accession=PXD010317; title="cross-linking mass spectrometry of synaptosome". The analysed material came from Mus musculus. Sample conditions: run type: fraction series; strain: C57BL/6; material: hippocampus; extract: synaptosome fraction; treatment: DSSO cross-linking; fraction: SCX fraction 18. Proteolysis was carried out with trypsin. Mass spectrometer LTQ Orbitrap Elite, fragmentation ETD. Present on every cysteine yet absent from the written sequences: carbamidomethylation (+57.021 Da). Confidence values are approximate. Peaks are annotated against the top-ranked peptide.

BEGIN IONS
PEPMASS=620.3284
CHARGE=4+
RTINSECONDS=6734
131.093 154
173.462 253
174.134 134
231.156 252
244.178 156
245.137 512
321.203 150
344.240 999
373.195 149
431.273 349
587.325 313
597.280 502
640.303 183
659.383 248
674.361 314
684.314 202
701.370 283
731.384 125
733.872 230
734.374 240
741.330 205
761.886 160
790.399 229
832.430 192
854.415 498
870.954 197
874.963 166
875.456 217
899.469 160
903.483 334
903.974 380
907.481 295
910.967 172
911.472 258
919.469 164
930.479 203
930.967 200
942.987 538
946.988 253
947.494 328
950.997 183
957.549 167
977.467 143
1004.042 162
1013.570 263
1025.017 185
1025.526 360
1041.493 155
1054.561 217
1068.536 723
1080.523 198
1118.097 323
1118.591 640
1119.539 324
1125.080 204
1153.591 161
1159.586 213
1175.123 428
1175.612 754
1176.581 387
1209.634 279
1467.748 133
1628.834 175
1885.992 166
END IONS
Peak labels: 131.093 z1; 245.137 z2; 373.195 z3; 587.325 z5; 674.361 z6; 731.384 z7; 957.549 z9; 733.872 z13^2+; 910.967 z17^2+; 1025.017 z19^2+; 1068.536 z20^2+; 1125.080 z21^2+; 1153.591 z22^2+; 174.134 c1; 231.156 c2; 344.240 c3; 431.273 c4; 659.383 c6; 1013.570 c10; 761.886 c14^2+; 874.963 c16^2+; 903.483 c17^2+; 946.988 c18^2+; 1118.097 c21^2+; 1175.123 c22^2+; 1467.748 z13+H; 734.374 z13^2+ 13C; 911.472 z17^2+ 13C; 947.494 c18^2+ 13C; 1025.526 z19^2+ 13C; 1118.591 c21^2+ 13C
Proposed peptides:
- RGLSLDSAVPEDHQLLGSLTQNK (0.99)
PTMs: none | Elemental formula: C105H176N32O37 | Calculated monoisotopic mass: 2477.2874 Da | Error: -1.2 ppm | Source protein: Tryptophan 5-hydroxylase 2 (Tph2, Q8CGV2) | Residues: 16-38 | Protein's organism: Mus musculus | Order taken from the database: L5-D6, S7-P10, E11-Q14, L19-T20